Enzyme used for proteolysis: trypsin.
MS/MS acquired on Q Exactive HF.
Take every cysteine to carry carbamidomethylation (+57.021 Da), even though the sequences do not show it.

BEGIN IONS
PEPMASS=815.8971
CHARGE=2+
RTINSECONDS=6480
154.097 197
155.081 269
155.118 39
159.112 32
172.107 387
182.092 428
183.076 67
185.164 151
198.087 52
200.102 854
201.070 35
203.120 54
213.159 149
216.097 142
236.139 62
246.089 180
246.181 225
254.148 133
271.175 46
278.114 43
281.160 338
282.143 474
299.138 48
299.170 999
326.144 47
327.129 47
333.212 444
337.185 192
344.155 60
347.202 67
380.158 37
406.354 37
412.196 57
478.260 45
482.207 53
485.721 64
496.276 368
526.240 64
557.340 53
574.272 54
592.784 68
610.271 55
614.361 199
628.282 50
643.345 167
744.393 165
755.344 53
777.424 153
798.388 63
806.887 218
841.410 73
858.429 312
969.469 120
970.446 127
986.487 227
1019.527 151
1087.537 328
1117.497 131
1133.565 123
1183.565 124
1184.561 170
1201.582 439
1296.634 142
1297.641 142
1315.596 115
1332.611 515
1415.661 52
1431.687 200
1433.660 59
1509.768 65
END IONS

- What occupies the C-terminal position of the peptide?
  Lysine, symbol K.

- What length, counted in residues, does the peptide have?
  14 residues long.

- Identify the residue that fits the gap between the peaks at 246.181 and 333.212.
  A gap of 87.031 fits serine (S), residue mass 87.032.

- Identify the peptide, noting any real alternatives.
  QAVMNTQNTFYSVK
Confidence in the match: confident

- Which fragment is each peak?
  a2 = 172.11 | b2-H2O = 182.09 | b2-NH3 = 183.08 | NT-H2O internal = 198.09 | b2 = 200.10 | NT internal = 216.10 | MN internal = 246.09 | y2 = 246.18 | a3 = 271.18 | b3-H2O = 281.16 | b3-NH3 = 282.14 | b3 = 299.17 | NTQ-H2O internal = 326.14 | y3 = 333.21 | NTQ internal = 344.16 | b4-H2O = 412.20 | y4-H2O = 478.26 | y4 = 496.28 | b5-H2O = 526.24 | y10-NH3++ = 592.78 | b6-NH3 = 628.28 | y5 = 643.35 | y6 = 744.39 | b7-H2O = 755.34 | parent-H2O++ = 806.89 | y7-NH3 = 841.41 | y7 = 858.43 | y8-NH3 = 969.47 | b9-H2O = 970.45 | y8 = 986.49 | y9 = 1087.54 | b10-H2O = 1117.50 | y10-H2O = 1183.57 | y10-NH3 = 1184.56 | y10 = 1201.58 | y11-NH3 = 1315.60 | y11 = 1332.61 | y12 = 1431.69

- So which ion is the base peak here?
  mz=299.170; ion=b3; description=the first 3 residues (QAV), charge 1+